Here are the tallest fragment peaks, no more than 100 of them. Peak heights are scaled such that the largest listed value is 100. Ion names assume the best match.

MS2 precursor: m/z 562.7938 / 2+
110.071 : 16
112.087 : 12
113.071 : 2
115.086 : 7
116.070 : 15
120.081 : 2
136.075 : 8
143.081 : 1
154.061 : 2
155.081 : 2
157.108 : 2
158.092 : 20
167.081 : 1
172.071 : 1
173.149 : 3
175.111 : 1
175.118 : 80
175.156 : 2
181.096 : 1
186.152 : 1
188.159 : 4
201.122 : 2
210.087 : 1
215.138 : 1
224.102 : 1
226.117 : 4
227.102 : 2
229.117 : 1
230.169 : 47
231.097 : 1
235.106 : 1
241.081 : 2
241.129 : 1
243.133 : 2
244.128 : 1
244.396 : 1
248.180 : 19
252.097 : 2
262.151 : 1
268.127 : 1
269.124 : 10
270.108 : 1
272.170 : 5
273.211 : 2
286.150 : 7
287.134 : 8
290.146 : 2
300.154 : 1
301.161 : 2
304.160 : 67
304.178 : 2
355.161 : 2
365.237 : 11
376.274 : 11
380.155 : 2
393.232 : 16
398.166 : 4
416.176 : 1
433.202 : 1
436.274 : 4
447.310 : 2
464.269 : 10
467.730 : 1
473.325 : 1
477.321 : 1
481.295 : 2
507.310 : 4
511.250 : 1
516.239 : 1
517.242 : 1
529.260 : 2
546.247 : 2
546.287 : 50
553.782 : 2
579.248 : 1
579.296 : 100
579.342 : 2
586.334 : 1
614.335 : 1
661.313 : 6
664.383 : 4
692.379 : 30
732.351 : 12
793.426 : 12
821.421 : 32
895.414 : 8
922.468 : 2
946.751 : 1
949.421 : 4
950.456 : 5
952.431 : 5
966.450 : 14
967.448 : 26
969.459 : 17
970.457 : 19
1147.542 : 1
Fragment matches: 175.118 (y1 +R), 304.160 (y2 +E), 433.202 (y3 +E), 546.287 (y4 +L), 661.313 (y5 +D), 732.351 (y6 +A), 393.232 (b1 +(+229.16)-Y), 464.269 (b2 +A), 579.296 (b3 +D), 692.379 (b4 +L), 821.421 (b5 +E), 950.456 (b6 +E), 157.108 (y1-18), 158.092 (y1-17), 286.150 (y2-18), 287.134 (y2-17), 416.176 (y3-17), 529.260 (y4-17), 365.237 (a1), 436.274 (a2), 664.383 (a4), 793.426 (a5), 922.468 (a6), 553.782 (precursor-18^2+), 201.122 (DL-28 internal), 215.138 (LE-28 internal), 229.117 (DL internal), 243.133 (LE internal), 300.154 (ADL internal), 112.087 (imm R-17), 136.075 (imm Y), 230.169 (cleaved tag)
Top candidate: (+229.16)-YADLEER
P(correct): 99%
Precursor error: +1.6 ppm
Share of listed intensity explained: 68%
Observed mass: 1123.573 Da

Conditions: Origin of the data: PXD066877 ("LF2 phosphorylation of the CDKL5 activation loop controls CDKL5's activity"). Source organism: Chlamydomonas reinhardtii. Proteins were proteolysed with trypsin. For these spectra the fragmentation method was HCD.